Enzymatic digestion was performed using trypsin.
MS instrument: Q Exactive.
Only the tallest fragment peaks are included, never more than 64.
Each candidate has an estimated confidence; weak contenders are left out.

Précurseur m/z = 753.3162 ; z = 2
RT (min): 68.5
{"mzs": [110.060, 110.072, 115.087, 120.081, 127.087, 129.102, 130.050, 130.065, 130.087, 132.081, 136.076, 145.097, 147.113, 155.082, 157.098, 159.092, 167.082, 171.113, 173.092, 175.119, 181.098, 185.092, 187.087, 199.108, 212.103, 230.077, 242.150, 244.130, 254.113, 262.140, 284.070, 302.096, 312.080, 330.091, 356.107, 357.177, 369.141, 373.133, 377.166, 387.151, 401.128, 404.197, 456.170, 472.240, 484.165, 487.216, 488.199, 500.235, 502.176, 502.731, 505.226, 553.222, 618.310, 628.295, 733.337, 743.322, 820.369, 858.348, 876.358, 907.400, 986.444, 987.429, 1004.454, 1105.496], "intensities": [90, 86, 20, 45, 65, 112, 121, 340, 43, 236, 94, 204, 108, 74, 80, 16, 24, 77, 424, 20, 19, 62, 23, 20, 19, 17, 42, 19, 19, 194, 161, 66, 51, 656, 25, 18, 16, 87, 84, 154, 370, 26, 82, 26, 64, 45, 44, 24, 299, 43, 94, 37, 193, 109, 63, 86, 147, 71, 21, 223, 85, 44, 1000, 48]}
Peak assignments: y1 = 147.113, y2 = 262.140, y3 = 377.166, y4 = 505.226, y5 = 618.310, y6 = 733.337, y7 = 820.369, y8 = 907.400, y9 = 1004.454, y9²⁺ = 502.731, y10 = 1105.496, b2 = 330.091, b3 = 401.128, b4 = 502.176, y1-H2O = 129.102, y1-NH3 = 130.087, y2-H2O = 244.130, y4-H2O = 487.216, y4-NH3 = 488.199, y9-H2O = 986.444, y9-NH3 = 987.429, b2-H2O = 312.080, b4-H2O = 484.165, a2 = 302.096, a3 = 373.133, AT-CO internal = 145.097, AT-H2O internal = 155.082, PS-CO internal = 157.098, PS-H2O internal = 167.082, TP-CO internal = 171.113, AT internal = 173.092, TP-H2O internal = 181.098, PS internal = 185.092, TP internal = 199.108, LQ internal = 242.150, DLQ internal = 357.177, PSSD internal = 387.151, PSSDL internal = 500.235, PSSDLQ internal = 628.295, immonium W = 159.092
Rank 1: C[Pyro-carbamidomethyl]WATPSSDLQDDK (75%)